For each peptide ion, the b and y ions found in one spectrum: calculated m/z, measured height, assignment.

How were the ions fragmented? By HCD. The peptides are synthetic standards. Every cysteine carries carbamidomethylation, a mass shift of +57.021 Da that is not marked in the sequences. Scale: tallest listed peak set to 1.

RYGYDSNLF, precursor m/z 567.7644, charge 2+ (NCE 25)
1. 166.086: 0.33 "y1"
2. 279.170: 0.09 "y2"
3. 320.172: 0.02 "b2"
4. 328.145: 0.02 "b5^2"
5. 371.661: 0.02 "b6^2"
6. 377.193: 0.02 "b3"
7. 428.683: 0.05 "b7^2"
8. 485.225: 0.11 "b8^2"
9. 540.257: 0.07 "b4"
10. 655.283: 0.16 "b5"
11. 742.315: 0.10 "b6"
12. 856.358: 1.00 "b7"
13. 969.442: 0.42 "b8"

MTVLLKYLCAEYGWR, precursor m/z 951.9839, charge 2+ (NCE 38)
1. 175.119: 0.21 "y1"
2. 233.095: 0.39 "b2"
3. 332.164: 0.60 "b3"
4. 361.198: 0.04 "y2"
5. 418.220: 0.07 "y3"
6. 445.248: 0.19 "b4"
7. 558.332: 0.03 "b5"
8. 581.283: 0.35 "y4"
9. 609.274: 0.03 "y9^2"
10. 673.322: 0.04 "y10^2"
11. 710.326: 0.08 "y5"
12. 781.363: 0.17 "y6"
13. 849.490: 0.04 "b7"
14. 941.393: 0.40 "y7"
15. 1054.477: 0.56 "y8"
16. 1217.541: 1.00 "y9"
17. 1345.636: 0.65 "y10"
18. 1458.720: 0.33 "y11"
19. 1571.804: 0.12 "y12"
20. 1670.872: 0.03 "y13"

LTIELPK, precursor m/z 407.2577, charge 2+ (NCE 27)
1. 147.113: 0.05 "y1"
2. 215.139: 0.41 "b2"
3. 244.166: 0.83 "y2"
4. 300.192: 0.06 "y5^2"
5. 350.716: 0.02 "y6^2"
6. 357.250: 0.22 "y3"
7. 457.266: 0.05 "b4"
8. 486.292: 0.28 "y4"
9. 599.376: 1.00 "y5"
10. 700.424: 0.84 "y6"

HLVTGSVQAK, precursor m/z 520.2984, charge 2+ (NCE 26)
1. 147.113: 0.06 "y1"
2. 218.150: 0.10 "y2"
3. 251.150: 0.90 "b2"
4. 346.208: 0.05 "y3"
5. 347.698: 0.03 "b7^2"
6. 350.219: 0.17 "b3"
7. 411.727: 0.02 "b8^2"
8. 445.277: 0.02 "y4"
9. 447.246: 0.01 "b9^2"
10. 451.266: 0.03 "b4"
11. 508.288: 0.01 "b5"
12. 532.309: 0.02 "y5"
13. 589.330: 0.09 "y6"
14. 595.320: 0.05 "b6"
15. 690.378: 0.35 "y7"
16. 694.388: 0.05 "b7"
17. 789.446: 1.00 "y8"
18. 822.447: 0.07 "b8"
19. 893.484: 0.06 "b9"
20. 902.531: 0.27 "y9"

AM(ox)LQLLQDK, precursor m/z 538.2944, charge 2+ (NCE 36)
1. 147.113: 0.19 "y1"
2. 219.080: 1.00 "b2"
3. 262.140: 0.46 "y2"
4. 332.164: 0.18 "b3"
5. 390.198: 0.44 "y3"
6. 460.222: 0.07 "b4"
7. 502.776: 0.02 "y8^2"
8. 503.282: 0.62 "y4"
9. 573.307: 0.05 "b5"
10. 616.366: 0.61 "y5"
11. 744.425: 0.30 "y6"
12. 857.509: 0.74 "y7"
13. 1004.544: 0.01 "y8"

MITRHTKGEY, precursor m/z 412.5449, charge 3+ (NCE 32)
1. 182.081: 0.53 "y1"
2. 245.132: 0.07 "b2"
3. 311.124: 0.02 "y2"
4. 320.173: 0.02 "b5^2"
5. 346.180: 0.02 "b3"
6. 367.677: 0.02 "y6^2"
7. 368.145: 0.03 "y3"
8. 370.697: 0.01 "b6^2"
9. 434.745: 0.05 "b7^2"
10. 445.728: 0.04 "y7^2"
11. 463.255: 0.12 "b8^2"
12. 496.251: 1.00 "y8^2"
13. 502.281: 0.04 "b4"
14. 527.777: 0.10 "b9^2"
15. 552.793: 0.80 "y9^2"
16. 597.288: 0.05 "y5"
17. 639.340: 0.02 "b5"
18. 734.347: 0.04 "y6"
19. 740.387: 0.02 "b6"
20. 890.448: 0.01 "y7"
21. 991.496: 0.01 "y8"

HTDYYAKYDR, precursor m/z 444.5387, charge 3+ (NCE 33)
1. 175.119: 0.48 "y1"
2. 239.114: 0.16 "b2"
3. 290.146: 0.13 "y2"
4. 291.156: 0.07 "y4^2"
5. 354.141: 0.25 "b3"
6. 408.206: 0.08 "y6^2"
7. 453.209: 1.00 "y3"
8. 489.738: 0.13 "y7^2"
9. 517.204: 0.47 "b4"
10. 581.304: 0.62 "y4"
11. 597.775: 0.09 "y9^2"
12. 652.341: 0.59 "y5"
13. 680.267: 0.21 "b5"
14. 751.305: 0.07 "b6"
15. 815.405: 0.21 "y6"
16. 978.468: 0.06 "y7"